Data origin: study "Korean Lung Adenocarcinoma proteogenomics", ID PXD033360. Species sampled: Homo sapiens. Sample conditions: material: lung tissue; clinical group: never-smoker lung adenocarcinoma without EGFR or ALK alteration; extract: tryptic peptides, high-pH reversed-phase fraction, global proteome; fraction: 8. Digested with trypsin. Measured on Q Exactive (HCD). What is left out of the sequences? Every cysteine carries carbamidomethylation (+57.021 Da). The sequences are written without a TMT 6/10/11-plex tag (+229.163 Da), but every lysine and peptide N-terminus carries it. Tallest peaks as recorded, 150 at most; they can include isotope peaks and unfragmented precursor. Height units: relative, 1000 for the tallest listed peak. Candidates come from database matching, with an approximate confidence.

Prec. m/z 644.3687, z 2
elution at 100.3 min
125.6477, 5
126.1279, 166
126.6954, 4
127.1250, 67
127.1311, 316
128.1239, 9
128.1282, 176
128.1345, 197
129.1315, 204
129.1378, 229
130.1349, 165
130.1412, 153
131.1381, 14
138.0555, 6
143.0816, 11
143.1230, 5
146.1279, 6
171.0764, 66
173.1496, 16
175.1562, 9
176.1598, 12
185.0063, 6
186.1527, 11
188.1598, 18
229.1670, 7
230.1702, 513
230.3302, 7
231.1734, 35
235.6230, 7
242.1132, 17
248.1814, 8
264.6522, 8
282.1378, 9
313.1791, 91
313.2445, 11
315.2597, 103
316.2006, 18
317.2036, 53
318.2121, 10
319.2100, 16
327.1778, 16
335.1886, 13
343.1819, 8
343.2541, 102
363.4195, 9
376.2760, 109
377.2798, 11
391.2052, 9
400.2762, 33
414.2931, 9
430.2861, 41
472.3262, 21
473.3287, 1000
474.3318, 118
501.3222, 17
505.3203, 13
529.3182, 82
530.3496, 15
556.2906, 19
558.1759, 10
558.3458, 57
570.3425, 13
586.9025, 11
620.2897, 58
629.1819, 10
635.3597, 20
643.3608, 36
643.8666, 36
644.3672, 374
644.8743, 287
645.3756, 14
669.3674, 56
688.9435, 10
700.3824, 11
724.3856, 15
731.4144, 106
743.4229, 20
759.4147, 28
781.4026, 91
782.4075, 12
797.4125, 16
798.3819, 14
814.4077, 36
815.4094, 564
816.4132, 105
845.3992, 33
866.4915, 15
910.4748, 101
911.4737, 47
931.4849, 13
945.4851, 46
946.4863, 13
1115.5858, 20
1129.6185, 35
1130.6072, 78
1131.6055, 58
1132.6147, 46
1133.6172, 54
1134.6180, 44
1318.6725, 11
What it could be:
#1 IGENGDPK - 99%
Mods: only the fixed ones | Calculated monoisotopic mass: 1286.7236 Da | Precursor mass error: -0.6 ppm | Intensity explained: 75% | Backbone bonds with an ion: 6 of 7 | Residues the ladder does not order: N4-G5
Ion assignments:
m/z 473.3287: y2+
m/z 815.4094: b6+
m/z 230.1702: cleaved tag
m/z 644.3672: p++
m/z 127.1311: reporter
m/z 644.8743: p++ iso1
m/z 129.1378: reporter
m/z 129.1315: reporter
m/z 128.1345: reporter
m/z 128.1282: reporter
m/z 126.1279: reporter
m/z 130.1349: reporter
m/z 130.1412: reporter
m/z 474.3318: y2+ iso1
m/z 376.2760: y1+
m/z 816.4132: b6+ iso1
m/z 315.2597: a1+
m/z 343.2541: b1+
m/z 529.3182: b3+
m/z 127.1250: reporter
m/z 945.4851: y7+
m/z 231.1734: cleaved tag iso1
m/z 400.2762: b2+
m/z 759.4147: y5+
m/z 635.3597: p-H2O++
m/z 501.3222: a3+
m/z 131.1381: reporter
m/z 798.3819: b6-NH3+
m/z 645.3756: p++ iso2
m/z 570.3425: y3-H2O+
m/z 946.4863: y7+ iso1
m/z 700.3824: b5+
m/z 377.2798: y1+ iso1
m/z 128.1239: reporter